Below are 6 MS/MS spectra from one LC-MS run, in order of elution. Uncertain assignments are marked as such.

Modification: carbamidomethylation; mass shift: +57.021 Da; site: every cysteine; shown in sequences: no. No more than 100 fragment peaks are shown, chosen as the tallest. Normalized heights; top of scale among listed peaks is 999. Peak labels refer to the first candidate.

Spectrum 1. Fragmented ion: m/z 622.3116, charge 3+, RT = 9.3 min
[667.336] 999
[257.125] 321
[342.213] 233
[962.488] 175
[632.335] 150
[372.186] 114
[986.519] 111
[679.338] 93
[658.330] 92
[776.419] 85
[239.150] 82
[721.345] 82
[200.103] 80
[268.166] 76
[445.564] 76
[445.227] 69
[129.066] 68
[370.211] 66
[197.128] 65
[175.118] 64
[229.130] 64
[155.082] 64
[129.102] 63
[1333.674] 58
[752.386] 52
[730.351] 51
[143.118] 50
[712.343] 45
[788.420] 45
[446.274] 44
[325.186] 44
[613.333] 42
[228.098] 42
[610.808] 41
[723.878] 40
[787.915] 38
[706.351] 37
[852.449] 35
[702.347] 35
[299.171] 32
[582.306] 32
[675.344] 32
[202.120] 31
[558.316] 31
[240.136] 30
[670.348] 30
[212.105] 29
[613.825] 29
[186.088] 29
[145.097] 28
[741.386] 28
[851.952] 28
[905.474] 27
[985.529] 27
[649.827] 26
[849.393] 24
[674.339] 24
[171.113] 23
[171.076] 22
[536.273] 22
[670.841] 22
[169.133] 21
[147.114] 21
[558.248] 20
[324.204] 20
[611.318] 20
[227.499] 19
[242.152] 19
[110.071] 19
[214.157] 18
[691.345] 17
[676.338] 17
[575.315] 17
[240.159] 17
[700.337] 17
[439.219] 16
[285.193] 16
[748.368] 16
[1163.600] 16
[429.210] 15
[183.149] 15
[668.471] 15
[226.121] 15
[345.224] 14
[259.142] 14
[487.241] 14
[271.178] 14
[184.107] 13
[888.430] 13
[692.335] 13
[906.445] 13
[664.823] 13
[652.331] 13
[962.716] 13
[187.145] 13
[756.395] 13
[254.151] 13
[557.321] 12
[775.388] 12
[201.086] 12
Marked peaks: none
Putative peptide: unassigned

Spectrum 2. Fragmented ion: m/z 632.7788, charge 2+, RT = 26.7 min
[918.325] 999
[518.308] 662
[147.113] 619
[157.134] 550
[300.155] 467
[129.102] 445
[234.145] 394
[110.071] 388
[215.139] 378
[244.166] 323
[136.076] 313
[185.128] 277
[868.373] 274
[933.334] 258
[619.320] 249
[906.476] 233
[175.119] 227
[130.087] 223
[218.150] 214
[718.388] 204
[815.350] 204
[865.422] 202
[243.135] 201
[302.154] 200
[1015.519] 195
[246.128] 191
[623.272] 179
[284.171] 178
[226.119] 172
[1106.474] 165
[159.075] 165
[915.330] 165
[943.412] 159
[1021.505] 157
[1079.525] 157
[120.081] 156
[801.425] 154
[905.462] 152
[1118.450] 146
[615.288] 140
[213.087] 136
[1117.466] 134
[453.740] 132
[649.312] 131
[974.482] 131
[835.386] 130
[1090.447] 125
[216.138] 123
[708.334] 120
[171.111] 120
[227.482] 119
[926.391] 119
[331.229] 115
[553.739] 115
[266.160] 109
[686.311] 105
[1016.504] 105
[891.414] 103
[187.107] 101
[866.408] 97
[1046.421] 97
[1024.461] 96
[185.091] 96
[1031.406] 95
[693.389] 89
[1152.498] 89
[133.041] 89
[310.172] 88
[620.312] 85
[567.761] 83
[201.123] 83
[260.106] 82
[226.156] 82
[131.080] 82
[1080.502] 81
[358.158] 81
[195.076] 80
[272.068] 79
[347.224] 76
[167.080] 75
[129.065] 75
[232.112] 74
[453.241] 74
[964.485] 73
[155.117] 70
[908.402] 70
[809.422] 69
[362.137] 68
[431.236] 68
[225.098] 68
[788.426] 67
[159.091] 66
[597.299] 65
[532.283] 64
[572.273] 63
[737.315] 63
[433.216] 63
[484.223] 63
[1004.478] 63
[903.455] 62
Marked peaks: 147.11 = y1 | 234.15 = y2 | 347.22 = y3 | 686.31 = y6 | 815.35 = y7 | 943.41 = y8 | 1106.47 = y9 | 553.74 = y9(2+) | 159.08 = b2 | 918.33 = b8 | 1031.41 = b9 | 1118.45 = b10 | 129.10 = y1-H2O | 130.09 = y1-NH3 | 216.14 = y2-H2O | 926.39 = y8-NH3 | 131.08 = a2 | 1090.45 = a10 | 136.08 = Y immonium
Putative peptide: SAYQEAMDISK + a sodium ion in place of a proton (+21.982 Da) (site open), 0.90

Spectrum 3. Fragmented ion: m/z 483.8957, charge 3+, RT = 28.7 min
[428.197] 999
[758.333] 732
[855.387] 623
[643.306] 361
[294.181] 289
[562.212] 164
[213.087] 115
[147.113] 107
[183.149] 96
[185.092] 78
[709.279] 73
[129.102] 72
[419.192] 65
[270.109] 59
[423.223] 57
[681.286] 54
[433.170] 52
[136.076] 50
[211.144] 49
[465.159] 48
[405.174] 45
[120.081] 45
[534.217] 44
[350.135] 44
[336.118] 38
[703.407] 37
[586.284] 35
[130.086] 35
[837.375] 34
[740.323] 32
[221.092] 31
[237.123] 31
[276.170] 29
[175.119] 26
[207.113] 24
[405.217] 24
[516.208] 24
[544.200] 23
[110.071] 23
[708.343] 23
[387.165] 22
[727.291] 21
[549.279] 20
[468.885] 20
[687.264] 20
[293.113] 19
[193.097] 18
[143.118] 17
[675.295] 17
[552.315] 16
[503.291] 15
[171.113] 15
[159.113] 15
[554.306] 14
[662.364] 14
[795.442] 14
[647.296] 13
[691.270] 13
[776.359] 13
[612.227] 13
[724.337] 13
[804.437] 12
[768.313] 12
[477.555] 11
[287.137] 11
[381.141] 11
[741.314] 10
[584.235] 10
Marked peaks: 147.11 = y1 | 586.28 = y10(2+) | 643.31 = y12(2+) | 221.09 = b2 | 741.31 = b7 | 129.10 = y1-H2O | 130.09 = y1-NH3 | 837.38 = b8-NH3 | 419.19 = b8-NH3(2+) | 193.10 = a2 | 477.56 = parent-H2O(3+) | 120.08 = F immonium | 136.08 = Y immonium
Putative peptide: YGGKDYGLDEFGK as its M+1 isotope, 0.65; something else, 0.35

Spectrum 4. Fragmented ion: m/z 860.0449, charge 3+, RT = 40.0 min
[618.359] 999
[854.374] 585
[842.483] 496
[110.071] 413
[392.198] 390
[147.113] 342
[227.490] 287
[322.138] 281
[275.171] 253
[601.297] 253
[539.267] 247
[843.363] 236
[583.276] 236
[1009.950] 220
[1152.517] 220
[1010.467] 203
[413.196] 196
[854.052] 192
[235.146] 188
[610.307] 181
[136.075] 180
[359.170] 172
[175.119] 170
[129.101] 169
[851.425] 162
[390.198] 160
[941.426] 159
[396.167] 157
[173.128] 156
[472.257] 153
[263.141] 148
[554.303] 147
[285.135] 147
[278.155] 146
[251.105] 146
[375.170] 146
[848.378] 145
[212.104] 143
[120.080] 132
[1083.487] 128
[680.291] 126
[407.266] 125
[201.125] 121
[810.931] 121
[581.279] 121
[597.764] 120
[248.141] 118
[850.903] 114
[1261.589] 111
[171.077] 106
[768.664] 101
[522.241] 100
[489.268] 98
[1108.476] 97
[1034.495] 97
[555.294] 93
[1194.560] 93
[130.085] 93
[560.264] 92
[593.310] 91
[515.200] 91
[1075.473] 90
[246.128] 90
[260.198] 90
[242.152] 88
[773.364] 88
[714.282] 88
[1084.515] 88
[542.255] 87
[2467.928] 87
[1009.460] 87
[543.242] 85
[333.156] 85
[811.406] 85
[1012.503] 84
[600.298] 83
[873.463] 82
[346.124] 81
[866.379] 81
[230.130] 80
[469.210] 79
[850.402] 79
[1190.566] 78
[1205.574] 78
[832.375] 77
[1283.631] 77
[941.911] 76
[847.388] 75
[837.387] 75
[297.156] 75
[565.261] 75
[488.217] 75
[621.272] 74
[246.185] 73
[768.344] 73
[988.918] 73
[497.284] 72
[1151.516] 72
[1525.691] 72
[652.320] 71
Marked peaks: 147.11 = y1 | 275.17 = y3 | 390.20 = y4 | 489.27 = y5 | 1034.50 = y10 | 597.76 = y11(2+) | 848.38 = y16(2+) | 1009.95 = y18(2+) | 1083.49 = y19(2+) | 768.34 = y20(3+) | 413.20 = b3 | 560.26 = b4 | 129.10 = y1-H2O | 130.09 = y1-NH3 | 201.13 = y2-NH3 | 396.17 = b3-NH3 | 542.26 = b4-H2O | 543.24 = b4-NH3 | 680.29 = b5-NH3 | 866.38 = b6-NH3 | 248.14 = a2 | 854.05 = parent-H2O(3+) | 854.37 = parent-NH3(3+) | 110.07 = H immonium | 120.08 = F immonium
Putative peptide: QFHFHWGITDDCGSEHLVDGAK with a sodium ion in place of a proton (+21.982 Da); the site is not settled, 0.40; something else, 0.60

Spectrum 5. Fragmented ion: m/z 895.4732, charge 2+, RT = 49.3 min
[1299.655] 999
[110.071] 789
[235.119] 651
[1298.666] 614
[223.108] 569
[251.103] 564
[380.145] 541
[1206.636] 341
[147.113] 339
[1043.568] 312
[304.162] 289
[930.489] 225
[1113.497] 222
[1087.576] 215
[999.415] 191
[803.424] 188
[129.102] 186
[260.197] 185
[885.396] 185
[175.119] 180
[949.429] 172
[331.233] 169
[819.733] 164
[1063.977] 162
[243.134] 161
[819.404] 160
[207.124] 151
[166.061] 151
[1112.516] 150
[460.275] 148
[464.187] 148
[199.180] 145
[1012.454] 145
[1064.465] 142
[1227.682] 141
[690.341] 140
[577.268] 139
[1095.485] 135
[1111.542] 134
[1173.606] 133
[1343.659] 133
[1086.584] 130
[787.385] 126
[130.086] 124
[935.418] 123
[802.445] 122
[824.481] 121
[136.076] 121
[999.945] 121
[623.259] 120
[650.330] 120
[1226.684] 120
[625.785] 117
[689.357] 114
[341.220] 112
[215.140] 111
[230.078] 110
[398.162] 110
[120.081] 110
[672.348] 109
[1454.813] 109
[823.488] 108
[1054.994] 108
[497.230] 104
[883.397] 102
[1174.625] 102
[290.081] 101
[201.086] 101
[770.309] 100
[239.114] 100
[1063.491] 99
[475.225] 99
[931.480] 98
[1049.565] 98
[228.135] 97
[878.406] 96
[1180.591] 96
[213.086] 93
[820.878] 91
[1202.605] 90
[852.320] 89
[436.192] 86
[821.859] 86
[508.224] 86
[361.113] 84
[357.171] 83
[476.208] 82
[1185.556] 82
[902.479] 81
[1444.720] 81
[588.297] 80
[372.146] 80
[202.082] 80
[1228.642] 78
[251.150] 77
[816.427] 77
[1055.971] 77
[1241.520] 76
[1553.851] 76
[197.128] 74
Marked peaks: 147.11 = y1 | 1043.57 = b10 | 1298.67 = b13 | 129.10 = y1-H2O | 130.09 = y1-NH3 | 136.08 = Y immonium
Putative peptide: KARAYGPGIEPTGNMVK as its M+1 isotope, 0.35; M[Oxidation]AARRDGWLGPAFGLR, 0.10; something else, 0.55
The fragments do not clearly separate these candidates.

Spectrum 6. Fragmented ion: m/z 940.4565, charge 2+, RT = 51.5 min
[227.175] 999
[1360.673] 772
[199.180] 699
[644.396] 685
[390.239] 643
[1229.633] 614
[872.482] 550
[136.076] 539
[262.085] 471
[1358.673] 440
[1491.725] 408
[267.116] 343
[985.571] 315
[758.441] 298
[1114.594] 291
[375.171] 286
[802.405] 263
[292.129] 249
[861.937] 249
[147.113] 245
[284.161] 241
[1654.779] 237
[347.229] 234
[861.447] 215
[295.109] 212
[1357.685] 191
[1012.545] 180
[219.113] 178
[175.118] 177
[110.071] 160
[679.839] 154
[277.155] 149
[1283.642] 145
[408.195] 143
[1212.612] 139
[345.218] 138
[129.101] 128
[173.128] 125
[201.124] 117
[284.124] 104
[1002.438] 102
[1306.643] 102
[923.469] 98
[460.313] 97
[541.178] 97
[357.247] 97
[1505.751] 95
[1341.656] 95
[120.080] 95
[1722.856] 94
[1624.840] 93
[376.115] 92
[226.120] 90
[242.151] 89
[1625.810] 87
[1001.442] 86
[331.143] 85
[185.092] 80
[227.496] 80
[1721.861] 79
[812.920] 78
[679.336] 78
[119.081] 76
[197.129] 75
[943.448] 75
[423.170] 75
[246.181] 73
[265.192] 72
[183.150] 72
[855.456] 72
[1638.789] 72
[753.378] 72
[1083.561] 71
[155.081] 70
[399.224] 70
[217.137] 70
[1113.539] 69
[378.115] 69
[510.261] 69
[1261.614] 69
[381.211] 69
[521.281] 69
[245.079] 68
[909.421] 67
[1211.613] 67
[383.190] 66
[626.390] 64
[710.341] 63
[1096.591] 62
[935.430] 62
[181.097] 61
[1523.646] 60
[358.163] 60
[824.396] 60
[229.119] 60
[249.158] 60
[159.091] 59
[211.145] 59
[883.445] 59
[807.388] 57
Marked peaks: none
Putative peptide: no confident match

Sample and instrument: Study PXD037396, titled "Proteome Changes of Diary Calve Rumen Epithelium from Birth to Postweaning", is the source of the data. Source species: Bos taurus. Conditions of this sample: strain: Holstein; material: rumen epithelium. Proteolysis was carried out with trypsin. Setup: Q Exactive HF, HCD.